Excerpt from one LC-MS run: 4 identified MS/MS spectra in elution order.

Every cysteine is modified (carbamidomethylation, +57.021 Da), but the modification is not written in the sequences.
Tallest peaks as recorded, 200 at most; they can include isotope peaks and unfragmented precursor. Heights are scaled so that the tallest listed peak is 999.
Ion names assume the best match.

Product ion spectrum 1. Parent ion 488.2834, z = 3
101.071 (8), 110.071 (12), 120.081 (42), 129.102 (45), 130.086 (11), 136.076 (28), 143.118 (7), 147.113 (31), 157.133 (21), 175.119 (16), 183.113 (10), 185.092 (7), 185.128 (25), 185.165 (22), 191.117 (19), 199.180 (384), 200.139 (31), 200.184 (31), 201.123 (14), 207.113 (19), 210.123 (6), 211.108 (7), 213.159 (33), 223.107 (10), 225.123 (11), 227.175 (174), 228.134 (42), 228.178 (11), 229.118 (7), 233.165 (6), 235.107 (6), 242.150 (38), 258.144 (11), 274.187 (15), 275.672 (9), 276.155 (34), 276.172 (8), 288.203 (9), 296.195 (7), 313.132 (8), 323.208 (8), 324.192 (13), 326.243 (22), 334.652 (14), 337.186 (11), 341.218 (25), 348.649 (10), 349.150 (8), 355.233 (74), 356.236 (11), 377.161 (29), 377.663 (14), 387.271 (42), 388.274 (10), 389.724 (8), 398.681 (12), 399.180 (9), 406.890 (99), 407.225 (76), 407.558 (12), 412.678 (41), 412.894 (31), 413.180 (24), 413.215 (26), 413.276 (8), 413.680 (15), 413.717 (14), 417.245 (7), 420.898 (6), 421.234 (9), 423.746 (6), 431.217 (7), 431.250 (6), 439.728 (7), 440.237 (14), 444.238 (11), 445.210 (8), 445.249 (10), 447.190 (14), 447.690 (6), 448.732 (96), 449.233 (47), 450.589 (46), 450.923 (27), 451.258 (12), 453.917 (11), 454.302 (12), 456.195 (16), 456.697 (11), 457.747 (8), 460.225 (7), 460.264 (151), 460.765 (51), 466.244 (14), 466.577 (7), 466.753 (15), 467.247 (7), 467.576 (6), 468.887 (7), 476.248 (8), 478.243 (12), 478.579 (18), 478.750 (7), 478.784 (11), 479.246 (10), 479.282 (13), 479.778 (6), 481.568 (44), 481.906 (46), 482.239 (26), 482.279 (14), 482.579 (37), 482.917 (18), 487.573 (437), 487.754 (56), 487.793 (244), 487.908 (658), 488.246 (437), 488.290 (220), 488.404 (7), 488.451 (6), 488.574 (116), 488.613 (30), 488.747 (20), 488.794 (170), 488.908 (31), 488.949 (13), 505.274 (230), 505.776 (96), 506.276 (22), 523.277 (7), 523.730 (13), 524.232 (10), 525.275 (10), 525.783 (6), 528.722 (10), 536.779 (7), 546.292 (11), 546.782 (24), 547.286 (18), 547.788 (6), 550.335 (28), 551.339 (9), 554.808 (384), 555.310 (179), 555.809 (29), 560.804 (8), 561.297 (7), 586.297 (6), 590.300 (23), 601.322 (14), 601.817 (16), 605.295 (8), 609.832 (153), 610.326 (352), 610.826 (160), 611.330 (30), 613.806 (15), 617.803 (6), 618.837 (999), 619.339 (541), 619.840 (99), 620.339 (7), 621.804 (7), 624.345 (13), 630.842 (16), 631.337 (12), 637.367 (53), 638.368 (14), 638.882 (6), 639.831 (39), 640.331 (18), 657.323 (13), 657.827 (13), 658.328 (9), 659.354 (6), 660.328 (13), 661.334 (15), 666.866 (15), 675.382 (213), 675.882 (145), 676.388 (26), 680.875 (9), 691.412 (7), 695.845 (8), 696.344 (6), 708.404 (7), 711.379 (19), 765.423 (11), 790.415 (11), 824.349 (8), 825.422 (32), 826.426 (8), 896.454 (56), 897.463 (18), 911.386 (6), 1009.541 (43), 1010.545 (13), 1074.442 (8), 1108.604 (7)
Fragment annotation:
- 147.113: y1 +K
- 624.345: y5
- 711.379: y6 +S
- 825.422: y7 +N
- 413.215: y7 2+
- 896.454: y8 +A
- 448.732: y8 2+
- 1009.541: y9 +I
- 505.274: y9 2+
- 1108.604: y10 +V
- 554.808: y10 2+
- 618.837: y11 2+ +Q
- 412.894: y11 3+
- 675.382: y12 2+ +L
- 450.589: y12 3+
- 227.175: b2 +LL
- 355.233: b3 +Q
- 454.302: b4 +V
- 129.102: y1-H2O
- 130.086: y1-NH3
- 439.728: y8-H2O 2+
- 546.292: y10-NH3 2+
- 609.832: y11-H2O 2+
- 610.326: y11-NH3 2+
- 666.866: y12-NH3 2+
- 199.180: a2
- 482.279: p-H2O 3+
- 157.133: internal-IA-CO
- 185.128: internal-IA
- 185.165: internal-VI-CO
- 200.139: internal-QV-CO
- 213.159: internal-VI
- 228.134: internal-QV
- 242.150: internal-LQ
- 341.218: internal-LQV
- 478.243: internal-GRTY
- 101.071: immonium Q
- 136.076: immonium Y
- 200.184: a2 iso1
- 228.178: b2 iso1
- 356.236: b3 iso1
- 413.717: y7 2+ iso1
- 449.233: y8 2+ iso1
- 450.923: y12 3+ iso1
- 451.258: y12 3+ iso2
- 505.776: y9 2+ iso1
- 506.276: y9 2+ iso2
- 555.310: y10 2+ iso1
- 555.809: y10 2+ iso2
- 610.826: y11-NH3 2+ iso1
- 611.330: y11-NH3 2+ iso2
- 619.339: y11 2+ iso1
- 619.840: y11 2+ iso2
- 620.339: y11 2+ iso3
- 675.882: y12 2+ iso1
- 676.388: y12 2+ iso2
- 826.426: y7 iso1
- 897.463: y8 iso1
- 1010.545: y9 iso1
Call: LLQVIANSGRTYK - 0.99

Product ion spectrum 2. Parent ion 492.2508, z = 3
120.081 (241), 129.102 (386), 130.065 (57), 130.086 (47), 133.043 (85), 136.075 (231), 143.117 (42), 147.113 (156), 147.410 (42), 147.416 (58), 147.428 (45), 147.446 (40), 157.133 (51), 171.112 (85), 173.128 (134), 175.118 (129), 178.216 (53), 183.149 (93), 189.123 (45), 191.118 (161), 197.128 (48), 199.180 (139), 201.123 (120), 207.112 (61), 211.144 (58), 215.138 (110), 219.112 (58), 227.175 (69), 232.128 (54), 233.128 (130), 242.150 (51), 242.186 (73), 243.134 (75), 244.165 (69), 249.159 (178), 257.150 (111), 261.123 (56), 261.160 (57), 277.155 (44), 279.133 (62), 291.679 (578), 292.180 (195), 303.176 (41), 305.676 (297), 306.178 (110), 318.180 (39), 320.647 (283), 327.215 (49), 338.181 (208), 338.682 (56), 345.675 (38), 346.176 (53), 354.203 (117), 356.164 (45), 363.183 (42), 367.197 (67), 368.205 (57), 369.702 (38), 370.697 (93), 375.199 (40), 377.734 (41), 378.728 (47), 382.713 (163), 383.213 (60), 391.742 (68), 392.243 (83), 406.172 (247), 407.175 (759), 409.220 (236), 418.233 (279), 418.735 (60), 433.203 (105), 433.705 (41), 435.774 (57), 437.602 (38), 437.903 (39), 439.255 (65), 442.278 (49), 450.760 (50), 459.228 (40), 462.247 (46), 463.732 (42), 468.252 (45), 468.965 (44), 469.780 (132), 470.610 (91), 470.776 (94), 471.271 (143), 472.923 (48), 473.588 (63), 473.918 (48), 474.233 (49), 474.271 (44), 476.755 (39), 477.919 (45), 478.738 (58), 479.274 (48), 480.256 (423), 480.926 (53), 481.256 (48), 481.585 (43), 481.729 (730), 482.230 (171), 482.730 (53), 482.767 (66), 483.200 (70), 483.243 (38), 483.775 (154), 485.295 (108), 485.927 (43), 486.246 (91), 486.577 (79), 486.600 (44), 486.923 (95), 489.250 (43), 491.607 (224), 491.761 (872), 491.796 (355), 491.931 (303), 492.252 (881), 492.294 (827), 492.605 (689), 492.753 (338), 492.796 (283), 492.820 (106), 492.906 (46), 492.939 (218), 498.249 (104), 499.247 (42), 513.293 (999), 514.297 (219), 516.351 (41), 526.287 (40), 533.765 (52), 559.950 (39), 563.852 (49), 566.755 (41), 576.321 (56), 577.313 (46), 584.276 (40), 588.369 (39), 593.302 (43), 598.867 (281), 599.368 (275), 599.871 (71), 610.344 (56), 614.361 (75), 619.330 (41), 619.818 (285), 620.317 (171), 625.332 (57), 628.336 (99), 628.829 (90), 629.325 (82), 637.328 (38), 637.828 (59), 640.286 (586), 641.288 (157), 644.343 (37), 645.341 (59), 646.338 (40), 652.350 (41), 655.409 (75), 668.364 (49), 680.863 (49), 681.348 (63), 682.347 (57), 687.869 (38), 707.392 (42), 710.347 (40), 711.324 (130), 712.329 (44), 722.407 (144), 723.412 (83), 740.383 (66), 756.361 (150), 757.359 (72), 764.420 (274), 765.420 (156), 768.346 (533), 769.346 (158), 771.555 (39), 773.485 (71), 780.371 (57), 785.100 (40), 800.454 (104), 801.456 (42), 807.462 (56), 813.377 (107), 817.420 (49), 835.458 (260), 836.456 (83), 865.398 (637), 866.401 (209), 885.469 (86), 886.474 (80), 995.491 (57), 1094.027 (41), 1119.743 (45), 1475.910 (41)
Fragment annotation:
- 175.118: y1 +R
- 409.220: y3 +SF
- 480.256: y4 +A
- 640.286: y5 +C
- 320.647: y5 2+
- 711.324: y6 +A
- 356.164: y6 2+
- 768.346: y7 +G
- 865.398: y8 +P
- 433.203: y8 2+
- 481.729: y9 2+ +P
- 327.215: b3 +ARV
- 513.293: b4 +W
- 257.150: b4 2+
- 610.344: b5 +P
- 305.676: b5 2+
- 707.392: b6 +P
- 354.203: b6 2+
- 764.420: b7 +G
- 382.713: b7 2+
- 835.458: b8 +A
- 418.233: b8 2+
- 995.491: b9 +C
- 498.249: b9 2+
- 533.765: b10 2+ +A
- 462.247: y4-H2O
- 485.295: a4
- 807.462: a8
- 486.246: p-H2O 3+
- 492.252: p 3+
- 483.200: internal-PPGAC
- 120.081: immonium F
- 133.043: immonium C(cam)
- 306.178: b5 2+ iso1
- 383.213: b7 2+ iso1
- 418.735: b8 2+ iso1
- 433.705: y8 2+ iso1
- 481.256: y4 iso1
- 482.230: y9 2+ iso1
- 482.730: y9 2+ iso2
- 486.577: p-H2O 3+ iso1
- 514.297: b4 iso1
- 641.288: y5 iso1
- 712.329: y6 iso1
- 765.420: b7 iso1
- 769.346: y7 iso1
- 836.456: b8 iso1
- 866.401: y8 iso1
Call: ARVWPPGACASFR - 0.99

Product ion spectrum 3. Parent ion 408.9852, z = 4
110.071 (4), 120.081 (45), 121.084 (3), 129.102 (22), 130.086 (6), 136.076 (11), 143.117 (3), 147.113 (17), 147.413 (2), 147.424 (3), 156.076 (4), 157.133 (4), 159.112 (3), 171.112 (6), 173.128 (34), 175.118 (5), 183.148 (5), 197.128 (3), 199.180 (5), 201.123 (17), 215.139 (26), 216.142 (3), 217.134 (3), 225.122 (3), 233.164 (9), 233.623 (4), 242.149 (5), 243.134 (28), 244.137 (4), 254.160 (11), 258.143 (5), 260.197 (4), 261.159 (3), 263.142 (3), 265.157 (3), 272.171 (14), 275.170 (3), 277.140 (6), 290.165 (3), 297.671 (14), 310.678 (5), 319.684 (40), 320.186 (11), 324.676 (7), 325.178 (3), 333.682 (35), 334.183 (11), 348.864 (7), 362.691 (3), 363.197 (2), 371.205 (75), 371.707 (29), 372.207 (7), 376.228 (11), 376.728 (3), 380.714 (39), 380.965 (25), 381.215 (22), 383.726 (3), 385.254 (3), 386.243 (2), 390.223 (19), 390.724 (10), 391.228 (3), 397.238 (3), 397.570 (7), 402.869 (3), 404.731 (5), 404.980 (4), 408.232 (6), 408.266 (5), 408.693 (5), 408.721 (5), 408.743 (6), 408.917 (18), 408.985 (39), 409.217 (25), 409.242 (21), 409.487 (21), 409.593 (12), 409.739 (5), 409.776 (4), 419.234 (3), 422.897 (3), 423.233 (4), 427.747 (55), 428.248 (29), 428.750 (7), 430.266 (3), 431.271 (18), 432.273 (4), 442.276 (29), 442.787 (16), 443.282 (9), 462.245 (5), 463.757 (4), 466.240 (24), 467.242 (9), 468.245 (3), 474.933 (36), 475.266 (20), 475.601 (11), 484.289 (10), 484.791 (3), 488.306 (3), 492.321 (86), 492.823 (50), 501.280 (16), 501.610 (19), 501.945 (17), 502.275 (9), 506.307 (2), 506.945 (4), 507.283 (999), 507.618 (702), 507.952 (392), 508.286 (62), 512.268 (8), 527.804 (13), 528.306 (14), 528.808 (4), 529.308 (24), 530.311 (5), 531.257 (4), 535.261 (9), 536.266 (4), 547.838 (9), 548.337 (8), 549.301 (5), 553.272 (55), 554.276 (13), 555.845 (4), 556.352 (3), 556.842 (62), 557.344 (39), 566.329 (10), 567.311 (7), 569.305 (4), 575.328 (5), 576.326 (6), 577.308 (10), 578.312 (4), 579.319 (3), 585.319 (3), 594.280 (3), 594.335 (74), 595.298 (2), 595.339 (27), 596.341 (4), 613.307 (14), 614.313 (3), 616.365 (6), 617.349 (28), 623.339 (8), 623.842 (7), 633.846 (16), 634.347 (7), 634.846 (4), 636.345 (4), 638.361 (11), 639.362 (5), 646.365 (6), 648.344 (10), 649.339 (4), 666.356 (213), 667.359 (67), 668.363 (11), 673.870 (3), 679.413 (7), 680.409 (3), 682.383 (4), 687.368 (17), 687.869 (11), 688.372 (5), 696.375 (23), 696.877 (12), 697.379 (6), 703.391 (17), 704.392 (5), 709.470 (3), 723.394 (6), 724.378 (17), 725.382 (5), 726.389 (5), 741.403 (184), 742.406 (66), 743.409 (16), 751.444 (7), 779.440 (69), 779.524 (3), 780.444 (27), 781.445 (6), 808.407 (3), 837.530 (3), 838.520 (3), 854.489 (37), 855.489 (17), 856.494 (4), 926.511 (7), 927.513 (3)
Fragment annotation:
- 147.113: y1 +K
- 275.170: y2 +Q
- 431.271: y3 +R
- 594.335: y4 +Y
- 297.671: y4 2+
- 741.403: y5 +F
- 371.205: y5 2+
- 854.489: y6 +I
- 427.747: y6 2+
- 484.289: y7 2+ +L
- 527.804: y8 2+ +S
- 585.319: y9 2+ +D
- 633.846: y10 2+ +P
- 422.897: y10 3+
- 474.933: y11 3+ +R
- 507.283: y12 3+ +P
- 380.714: y12 4+
- 290.165: b5 2+
- 666.356: b6 +S
- 333.682: b6 2+
- 779.440: b7 +L
- 390.223: b7 2+
- 129.102: y1-H2O
- 130.086: y1-NH3
- 258.143: y2-NH3
- 576.326: y4-H2O
- 577.308: y4-NH3
- 724.378: y5-NH3
- 362.691: y5-NH3 2+
- 419.234: y6-NH3 2+
- 175.118: b3-H2O 2+
- 648.344: b6-H2O
- 324.676: b6-H2O 2+
- 183.148: a2
- 638.361: a6
- 751.444: a7
- 404.731: p-NH3 4+
- 408.985: p 4+
- 173.128: internal-SL-CO
- 201.123: internal-SL
- 233.164: internal-IF-CO
- 254.160: internal-PR
- 261.159: internal-IF
- 466.240: internal-PRPD
- 467.242: internal-FYR
- 553.272: internal-PRPDS
- 595.298: internal-FYRQ
- 120.081: immonium F
- 136.076: immonium Y
- 121.084: immonium F iso1
- 325.178: b6-H2O 2+ iso1
- 334.183: b6 2+ iso1
- 371.707: y5 2+ iso1
- 372.207: y5 2+ iso2
- 380.965: y12 4+ iso1
- 381.215: y12 4+ iso2
- 390.724: b7 2+ iso1
- 391.228: b7 2+ iso2
- 404.980: p-NH3 4+ iso1
- 423.233: y10 3+ iso1
- 428.248: y6 2+ iso1
- 428.750: y6 2+ iso2
- 432.273: y3 iso1
- 468.245: internal-FYR iso1
- 475.266: y11 3+ iso1
- 475.601: y11 3+ iso2
- 484.791: y7 2+ iso1
- 507.618: y12 3+ iso1
- 507.952: y12 3+ iso2
- 508.286: y12 3+ iso3
- 528.306: y8 2+ iso1
- 528.808: y8 2+ iso2
- 554.276: internal-PRPDS iso1
- 578.312: y4-NH3 iso1
- 579.319: y4-NH3 iso2
- 595.339: y4 iso1
- 596.341: y4 iso2
- 634.347: y10 2+ iso1
- 634.846: y10 2+ iso2
- 639.362: a6 iso1
- 667.359: b6 iso1
- 668.363: b6 iso2
- 725.382: y5-NH3 iso1
- 726.389: y5-NH3 iso2
- 742.406: y5 iso1
- 743.409: y5 iso2
- 780.444: b7 iso1
- 781.445: b7 iso2
- 855.489: y6 iso1
- 856.494: y6 iso2
Call: LPRPDSLIFYRQK - 0.99

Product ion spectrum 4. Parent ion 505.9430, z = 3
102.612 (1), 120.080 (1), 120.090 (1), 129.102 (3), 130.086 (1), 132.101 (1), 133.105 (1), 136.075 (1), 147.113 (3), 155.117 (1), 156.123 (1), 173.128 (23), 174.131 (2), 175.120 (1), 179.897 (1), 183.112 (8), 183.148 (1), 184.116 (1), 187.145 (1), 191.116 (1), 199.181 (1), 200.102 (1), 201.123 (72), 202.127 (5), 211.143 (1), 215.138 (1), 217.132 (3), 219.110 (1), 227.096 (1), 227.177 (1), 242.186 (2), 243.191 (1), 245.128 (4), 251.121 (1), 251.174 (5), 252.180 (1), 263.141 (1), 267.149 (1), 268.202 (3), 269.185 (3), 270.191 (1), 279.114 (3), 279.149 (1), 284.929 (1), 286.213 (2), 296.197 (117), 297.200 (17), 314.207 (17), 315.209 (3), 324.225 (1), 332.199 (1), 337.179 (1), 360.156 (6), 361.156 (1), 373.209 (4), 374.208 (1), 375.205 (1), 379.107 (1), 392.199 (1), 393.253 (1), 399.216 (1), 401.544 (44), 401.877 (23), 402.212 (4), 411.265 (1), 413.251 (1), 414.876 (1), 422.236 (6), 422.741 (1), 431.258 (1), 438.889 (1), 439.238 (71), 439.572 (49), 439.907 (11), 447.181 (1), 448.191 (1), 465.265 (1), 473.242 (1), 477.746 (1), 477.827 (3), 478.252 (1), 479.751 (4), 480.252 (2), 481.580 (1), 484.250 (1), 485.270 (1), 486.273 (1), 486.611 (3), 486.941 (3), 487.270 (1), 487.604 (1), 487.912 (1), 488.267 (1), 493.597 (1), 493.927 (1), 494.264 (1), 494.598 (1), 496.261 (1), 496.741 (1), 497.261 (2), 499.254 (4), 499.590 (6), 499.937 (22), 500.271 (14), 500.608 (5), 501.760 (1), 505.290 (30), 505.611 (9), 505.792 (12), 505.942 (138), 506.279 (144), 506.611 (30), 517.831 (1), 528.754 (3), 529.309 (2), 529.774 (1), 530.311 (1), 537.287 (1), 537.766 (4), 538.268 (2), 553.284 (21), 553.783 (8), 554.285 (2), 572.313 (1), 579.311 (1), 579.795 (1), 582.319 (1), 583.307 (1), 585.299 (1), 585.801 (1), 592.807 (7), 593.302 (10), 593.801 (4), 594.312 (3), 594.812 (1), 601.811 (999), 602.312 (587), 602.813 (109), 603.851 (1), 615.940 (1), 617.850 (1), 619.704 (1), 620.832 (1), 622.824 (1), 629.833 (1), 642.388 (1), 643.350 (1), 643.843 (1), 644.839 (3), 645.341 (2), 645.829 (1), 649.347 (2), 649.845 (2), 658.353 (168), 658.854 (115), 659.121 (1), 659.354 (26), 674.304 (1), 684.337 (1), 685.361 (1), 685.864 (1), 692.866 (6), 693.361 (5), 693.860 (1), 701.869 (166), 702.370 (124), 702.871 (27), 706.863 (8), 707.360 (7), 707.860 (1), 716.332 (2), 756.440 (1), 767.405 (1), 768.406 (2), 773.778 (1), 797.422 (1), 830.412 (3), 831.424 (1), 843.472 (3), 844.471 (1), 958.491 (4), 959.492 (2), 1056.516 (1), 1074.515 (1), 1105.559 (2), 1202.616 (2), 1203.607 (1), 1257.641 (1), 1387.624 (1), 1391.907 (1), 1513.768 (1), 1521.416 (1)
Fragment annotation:
- 147.113: y1 +K
- 373.209: y3 +PE
- 529.309: y4 +R
- 642.388: y5 +L
- 756.440: y6 +N
- 843.472: y7 +S
- 422.236: y7 2+
- 958.491: y8 +D
- 479.751: y8 2+
- 1105.559: y9 +F
- 553.284: y9 2+
- 1202.616: y10 +P
- 601.811: y10 2+
- 401.544: y10 3+
- 658.353: y11 2+ +I
- 439.238: y11 3+
- 701.869: y12 2+ +S
- 201.123: b2 +IS
- 314.207: b3 +I
- 572.313: b10 2+
- 620.832: b11 2+ +P
- 685.361: b12 2+ +E
- 129.102: y1-H2O
- 130.086: y1-NH3
- 592.807: y10-H2O 2+
- 593.302: y10-NH3 2+
- 649.347: y11-H2O 2+
- 649.845: y11-NH3 2+
- 692.866: y12-H2O 2+
- 183.112: b2-H2O
- 296.197: b3-H2O
- 393.253: b4-H2O
- 173.128: a2
- 286.213: a3
- 499.937: p-H2O 3+
- 505.942: p 3+
- 183.148: internal-IP-CO
- 211.143: internal-IP
- 217.132: internal-PF-CO
- 245.128: internal-PF
- 270.191: internal-LR
- 360.156: internal-PFD
- 473.242: internal-IPFD
- 120.080: immonium F
- 174.131: a2 iso1
- 184.116: b2-H2O iso1
- 202.127: b2 iso1
- 297.200: b3-H2O iso1
- 315.209: b3 iso1
- 361.156: internal-PFD iso1
- 401.877: y10 3+ iso1
- 402.212: y10 3+ iso2
- 422.741: y7 2+ iso1
- 439.572: y11 3+ iso1
- 439.907: y11 3+ iso2
- 480.252: y8 2+ iso1
- 500.271: p-H2O 3+ iso1
- 500.608: p-H2O 3+ iso2
- 506.279: p 3+ iso1
- 506.611: p 3+ iso2
- 530.311: y4 iso1
- 553.783: y9 2+ iso1
- 554.285: y9 2+ iso2
- 593.801: y10-NH3 2+ iso1
- 602.312: y10 2+ iso1
- 602.813: y10 2+ iso2
- 658.854: y11 2+ iso1
- 659.354: y11 2+ iso2
- 685.864: b12 2+ iso1
- 702.370: y12 2+ iso1
- 702.871: y12 2+ iso2
- 844.471: y7 iso1
- 959.492: y8 iso1
Call: ISIPFDSNLRPEK - 0.90

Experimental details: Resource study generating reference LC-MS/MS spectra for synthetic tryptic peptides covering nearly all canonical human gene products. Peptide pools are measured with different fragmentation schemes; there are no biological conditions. Experimental condition: run type: standard. Which fragmentation method? HCD. Sample: chemically synthesised peptides.